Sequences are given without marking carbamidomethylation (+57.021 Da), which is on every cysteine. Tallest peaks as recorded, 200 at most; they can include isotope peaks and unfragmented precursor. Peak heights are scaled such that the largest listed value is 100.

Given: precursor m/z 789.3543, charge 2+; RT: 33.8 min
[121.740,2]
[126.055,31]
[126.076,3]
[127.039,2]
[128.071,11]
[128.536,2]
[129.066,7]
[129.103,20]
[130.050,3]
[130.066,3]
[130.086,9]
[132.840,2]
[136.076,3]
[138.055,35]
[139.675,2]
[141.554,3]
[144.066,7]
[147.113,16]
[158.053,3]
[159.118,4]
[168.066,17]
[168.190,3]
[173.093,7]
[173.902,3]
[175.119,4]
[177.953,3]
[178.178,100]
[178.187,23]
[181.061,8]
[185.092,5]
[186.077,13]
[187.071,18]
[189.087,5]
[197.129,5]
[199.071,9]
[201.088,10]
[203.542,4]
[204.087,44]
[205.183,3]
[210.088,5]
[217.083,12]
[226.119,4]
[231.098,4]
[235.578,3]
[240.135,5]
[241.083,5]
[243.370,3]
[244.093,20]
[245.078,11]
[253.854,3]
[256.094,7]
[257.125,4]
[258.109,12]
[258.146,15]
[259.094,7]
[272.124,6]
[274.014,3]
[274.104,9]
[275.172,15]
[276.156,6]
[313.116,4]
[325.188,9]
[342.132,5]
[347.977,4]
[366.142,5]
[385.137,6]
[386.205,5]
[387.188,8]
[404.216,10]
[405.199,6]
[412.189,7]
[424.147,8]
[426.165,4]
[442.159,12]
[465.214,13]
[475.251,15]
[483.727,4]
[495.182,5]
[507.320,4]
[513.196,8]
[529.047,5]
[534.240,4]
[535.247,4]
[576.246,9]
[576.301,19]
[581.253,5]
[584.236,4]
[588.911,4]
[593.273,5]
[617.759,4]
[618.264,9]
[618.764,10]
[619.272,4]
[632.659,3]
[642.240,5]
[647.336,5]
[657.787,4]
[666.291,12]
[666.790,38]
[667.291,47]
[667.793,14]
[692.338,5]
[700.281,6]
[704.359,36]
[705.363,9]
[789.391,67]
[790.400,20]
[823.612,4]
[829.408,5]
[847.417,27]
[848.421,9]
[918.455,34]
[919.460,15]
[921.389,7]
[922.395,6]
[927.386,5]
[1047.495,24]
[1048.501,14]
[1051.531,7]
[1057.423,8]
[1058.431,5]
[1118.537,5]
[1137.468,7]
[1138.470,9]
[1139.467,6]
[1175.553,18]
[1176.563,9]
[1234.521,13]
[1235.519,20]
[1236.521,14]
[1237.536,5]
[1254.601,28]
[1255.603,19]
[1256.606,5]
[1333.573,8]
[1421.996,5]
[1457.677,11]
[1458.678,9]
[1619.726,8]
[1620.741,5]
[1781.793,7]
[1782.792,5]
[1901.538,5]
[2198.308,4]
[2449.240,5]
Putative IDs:
  ESGEGAEAE[+14.0157]GATAEGAK, probability 0.90
Modified residues: methylation on E9
Elemental formula: C62H100N18O30
Calculated mass: 1576.6853 Da
Intensity explained: 30%
Bond coverage: 14 of 16
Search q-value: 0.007
Neutral mass: 1576.694 Da
Order not fixed by the main ion series: E1-S2, G15-A16
Fragment annotation:
129.103 → y1-18
130.086 → y1-17
147.113 → y1
189.087 → a2
199.071 → b2-18
217.083 → b2
244.093 → int(GEG)
256.094 → b3-18
258.109 → int(EGA)
258.146 → y3-17
272.124 → int(AEA)
274.104 → b3
275.172 → y3
385.137 → b4-18
386.205 → y4-18
387.188 → y4-17
404.216 → y4
442.159 → b5-18
475.251 → y5
513.196 → b6-18
576.301 → y6
642.240 → b7-18
647.336 → y7
704.359 → y8
705.363 → y8 M+1
829.408 → y9-18
847.417 → y9
848.421 → y9 M+1
918.455 → y10
919.460 → y10 M+1
1047.495 → y11
1048.501 → y11 M+1
1118.537 → y12
1175.553 → y13
1176.563 → y13 M+1

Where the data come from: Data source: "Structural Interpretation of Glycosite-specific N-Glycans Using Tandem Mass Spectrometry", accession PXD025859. Recorded for this sample: organism: Mus musculus; material: brain; treatment: fucosidase. The digestion used trypsin. Note that the data were acquired on Orbitrap Fusion Lumos with HCD fragmentation.